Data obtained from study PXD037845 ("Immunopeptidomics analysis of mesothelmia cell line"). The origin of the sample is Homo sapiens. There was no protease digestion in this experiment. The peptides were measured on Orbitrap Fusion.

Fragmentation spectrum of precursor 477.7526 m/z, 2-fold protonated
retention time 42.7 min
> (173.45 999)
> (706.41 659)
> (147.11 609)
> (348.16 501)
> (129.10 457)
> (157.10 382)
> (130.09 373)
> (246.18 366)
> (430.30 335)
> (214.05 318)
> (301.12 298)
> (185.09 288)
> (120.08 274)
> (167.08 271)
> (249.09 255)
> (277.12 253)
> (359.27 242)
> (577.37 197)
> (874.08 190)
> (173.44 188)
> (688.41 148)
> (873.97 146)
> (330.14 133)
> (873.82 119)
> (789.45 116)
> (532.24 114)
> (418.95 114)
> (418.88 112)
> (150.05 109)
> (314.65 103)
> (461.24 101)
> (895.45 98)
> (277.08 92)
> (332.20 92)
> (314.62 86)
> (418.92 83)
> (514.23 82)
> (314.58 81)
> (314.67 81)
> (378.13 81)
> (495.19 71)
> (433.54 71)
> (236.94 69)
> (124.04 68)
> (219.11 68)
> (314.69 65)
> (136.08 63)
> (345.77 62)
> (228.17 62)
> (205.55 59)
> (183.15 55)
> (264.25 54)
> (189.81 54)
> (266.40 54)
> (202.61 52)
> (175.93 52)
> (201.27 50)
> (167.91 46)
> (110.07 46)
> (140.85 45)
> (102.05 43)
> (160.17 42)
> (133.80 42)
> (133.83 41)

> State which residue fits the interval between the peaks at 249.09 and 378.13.
Spacing 129.04 -> glutamate (E), residue mass 129.04.

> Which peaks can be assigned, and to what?
y6 (706.41) | y1 (147.11) | internal-EFA (348.16) | y1-H2O (129.10) | y1-NH3 (130.09) | y2 (246.18) | y4 (430.30) | b2-CH4SO (185.09) | Imm-F (120.08) | b2 (249.09) | y3 (359.27) | y5 (577.37) | y6-H2O (688.41) | internal-EFA-H2O (330.14) | y7-CH4SO (789.45) | b5-CH4SO (532.24) | internal-EFAL (461.24) | internal-FAL (332.20) | b3 (378.13) | internal-M[Oxidation]EFA (495.19) | y2-H2O (228.17) | Imm-E (102.05)

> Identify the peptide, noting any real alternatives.
TM[Oxidation]EFALVK [0.99]